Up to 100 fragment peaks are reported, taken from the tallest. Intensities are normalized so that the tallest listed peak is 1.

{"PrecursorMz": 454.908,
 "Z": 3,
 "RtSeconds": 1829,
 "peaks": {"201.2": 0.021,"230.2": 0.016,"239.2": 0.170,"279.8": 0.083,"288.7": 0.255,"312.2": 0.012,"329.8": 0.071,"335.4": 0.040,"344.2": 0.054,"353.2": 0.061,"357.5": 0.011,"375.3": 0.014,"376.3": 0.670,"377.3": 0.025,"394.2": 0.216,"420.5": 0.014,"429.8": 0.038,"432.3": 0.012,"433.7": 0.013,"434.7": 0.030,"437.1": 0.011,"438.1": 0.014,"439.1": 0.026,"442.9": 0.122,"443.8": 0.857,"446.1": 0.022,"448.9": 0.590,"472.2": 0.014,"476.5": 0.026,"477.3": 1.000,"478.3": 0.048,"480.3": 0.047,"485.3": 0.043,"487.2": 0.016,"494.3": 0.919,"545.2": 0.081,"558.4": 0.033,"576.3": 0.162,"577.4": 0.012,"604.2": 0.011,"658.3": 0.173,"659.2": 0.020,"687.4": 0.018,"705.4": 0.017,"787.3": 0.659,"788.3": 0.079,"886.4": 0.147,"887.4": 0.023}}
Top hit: HDEYLEVTK[TMT6plex]
Probability correct: 99%
Lower-ranked matches: none
Modifications: a TMT 6/10/11-plex tag on K9 | Calculated monoisotopic mass: 1361.7030 Da | Bond coverage: 5 of 8 | Protein: Microtubule-associated protein 1A (MAP1A, P78559) | Protein positions: 2214-2222 | Measured neutral mass: 1361.702 Da | Order not shown by the fragments: H1-Y4
Fragment assignments:
y(2)	477.3
b(8)++	494.3
b(7)++	443.8
y(1)	376.3
b(6)	787.3
precursor-H2O+++	448.9
y(3)++	288.7
b(6)++	394.2
b(5)	658.3
y(2)++	239.2
y(3)	576.3
b(7)	886.4
b(4)	545.2
b(6) iso1	788.3
b(5)++	329.8
y(4)++	353.2
y(4)-H2O++	344.2
y(2) iso1	478.3
b(8)-H2O++	485.3
y(3)-H2O	558.4
b(7)-H2O++	434.7
y(1) iso1	377.3
b(7) iso1	887.4
b(5) iso1	659.2
y(4)	705.4
y(3) iso1	577.4

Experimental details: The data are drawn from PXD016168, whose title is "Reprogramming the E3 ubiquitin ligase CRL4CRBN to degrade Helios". The material is from Homo sapiens. Recorded for this sample: run type: fraction series; strain: Jurkat; material: cells; health: T-cell acute lymphoblastic leukemia cell line; time: 4 hours; tmt channels: vehicle (DMSO) x3, ALV1 1 µM, ALV2 1 µM; fraction: 6. The digest was prepared with trypsin. Precursors were fragmented using CID; instrument: Orbitrap Fusion Lumos. Low-resolution MS/MS; allow 0.5 m/z on fragment masses.